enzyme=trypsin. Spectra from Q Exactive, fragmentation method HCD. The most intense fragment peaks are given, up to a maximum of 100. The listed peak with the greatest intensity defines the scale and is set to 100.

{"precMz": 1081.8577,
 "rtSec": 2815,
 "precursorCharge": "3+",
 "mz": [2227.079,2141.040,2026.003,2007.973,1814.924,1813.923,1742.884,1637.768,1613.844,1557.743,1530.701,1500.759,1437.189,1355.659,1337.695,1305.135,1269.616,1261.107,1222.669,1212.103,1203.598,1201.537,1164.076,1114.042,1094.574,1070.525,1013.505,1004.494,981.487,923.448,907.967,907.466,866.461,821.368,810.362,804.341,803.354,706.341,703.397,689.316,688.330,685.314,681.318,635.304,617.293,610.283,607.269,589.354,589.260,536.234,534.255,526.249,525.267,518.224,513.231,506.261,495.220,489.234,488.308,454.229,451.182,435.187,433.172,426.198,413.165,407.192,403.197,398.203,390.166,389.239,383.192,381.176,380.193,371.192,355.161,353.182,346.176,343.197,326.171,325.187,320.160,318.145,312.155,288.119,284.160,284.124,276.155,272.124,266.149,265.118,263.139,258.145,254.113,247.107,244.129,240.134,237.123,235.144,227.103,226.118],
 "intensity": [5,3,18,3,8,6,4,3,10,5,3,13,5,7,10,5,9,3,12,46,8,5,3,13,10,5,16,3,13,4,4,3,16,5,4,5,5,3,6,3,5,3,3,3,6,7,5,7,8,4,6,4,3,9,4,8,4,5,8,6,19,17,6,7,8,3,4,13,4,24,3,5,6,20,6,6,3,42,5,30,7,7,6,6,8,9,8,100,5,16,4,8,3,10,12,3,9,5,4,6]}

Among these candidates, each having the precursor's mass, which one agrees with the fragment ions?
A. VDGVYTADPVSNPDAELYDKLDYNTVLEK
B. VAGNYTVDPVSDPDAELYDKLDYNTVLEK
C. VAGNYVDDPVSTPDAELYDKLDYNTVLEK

A fits best.

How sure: 0.99
What each peak is: internal VY-CO (235.144), internal YT-CO (237.123), a3 (244.129), internal YT-H2O (247.107), b3-H2O (254.113), y2-H2O (258.145), internal VY (263.139), internal YT (265.118), internal PVS-H2O (266.149), b3 (272.124), y2 (276.155), internal ADP (284.124), internal PVS (284.160), internal TAD (288.119), internal DPV (312.155), internal GVY (320.160), y6-H2O^2 (343.197), b4-H2O (353.182), b4 (371.192), internal ADPV (383.192), y3 (389.239), internal PVSN (398.203), internal YDK (407.192), internal PDAE (413.165), internal DGVY (435.187), internal YTAD (451.182), y4 (488.308), a5 (506.261), internal PDAEL (526.249), b5 (534.255), y5 (589.354), internal PVSNPD (610.283), b6-H2O (617.293), b6 (635.304), b7-H2O (688.330), internal PDAELY (689.316), y6 (703.397), b7 (706.341), b8-H2O (803.354), b8 (821.368), y7 (866.461), y15^2 (907.466), y15^2 iso1 (907.967), y8 (981.487), y17-H2O^2 (1004.494), y17^2 (1013.505), y18^2 (1070.525), y9 (1094.574), y19^2 (1114.042), b12-NH3 (1201.537), y21-NH3^2 (1203.598), y21^2 (1212.103), y10 (1222.669), y22-NH3^2 (1261.107), y22^2 (1269.616), y23^2 (1305.135), y11 (1337.695), y24^2 (1355.659), y25^2 (1437.189), y12 (1500.759), y13 (1613.844), y14 (1742.884), y15 (1813.923), y15 iso1 (1814.924), y17 (2026.003), y19 (2227.079)